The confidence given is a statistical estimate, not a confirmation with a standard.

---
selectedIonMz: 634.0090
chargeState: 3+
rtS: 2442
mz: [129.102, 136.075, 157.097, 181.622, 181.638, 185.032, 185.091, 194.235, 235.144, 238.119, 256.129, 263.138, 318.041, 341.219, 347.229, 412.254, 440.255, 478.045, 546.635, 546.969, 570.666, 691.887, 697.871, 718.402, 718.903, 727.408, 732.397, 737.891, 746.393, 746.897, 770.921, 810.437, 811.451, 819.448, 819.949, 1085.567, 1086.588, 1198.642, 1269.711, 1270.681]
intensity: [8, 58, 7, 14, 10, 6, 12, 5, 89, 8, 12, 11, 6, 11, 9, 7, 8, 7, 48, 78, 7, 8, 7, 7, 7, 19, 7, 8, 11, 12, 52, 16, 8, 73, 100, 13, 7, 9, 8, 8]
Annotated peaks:
* 129.10 = y_1-H2O
* 136.08 = imm. Y
* 157.10 = int PS-CO
* 185.09 = int PS
* 235.14 = a_2
* 238.12 = int PSA-H2O
* 256.13 = int PSA
* 263.14 = b_2
* 347.23 = y_3
* 546.64 = y_15³⁺
* 546.97 = y_15³⁺ M+1
* 691.89 = y_12²⁺
* 718.40 = y_13-H2O²⁺
* 718.90 = y_13-H2O²⁺ M+1
* 727.41 = y_13²⁺
* 770.92 = y_14²⁺
* 810.44 = y_15-H2O²⁺
* 819.45 = y_15²⁺
* 819.95 = y_15²⁺ M+1
* 1085.57 = y_9
* 1198.64 = y_10
Candidates, best first:
  YVPSAIALHDKDKDSLK - probable
Modified residues: none
Molecular formula: C85H138N22O27
Error: -2.6 ppm
Share of listed intensity explained: 80%
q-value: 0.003
Precursor neutral mass: 1899.005 Da

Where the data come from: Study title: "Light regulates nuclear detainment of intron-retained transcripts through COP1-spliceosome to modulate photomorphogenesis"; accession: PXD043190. The analysed material came from Arabidopsis thaliana. The digest was prepared with trypsin. Acquisition: HCD on Orbitrap Fusion.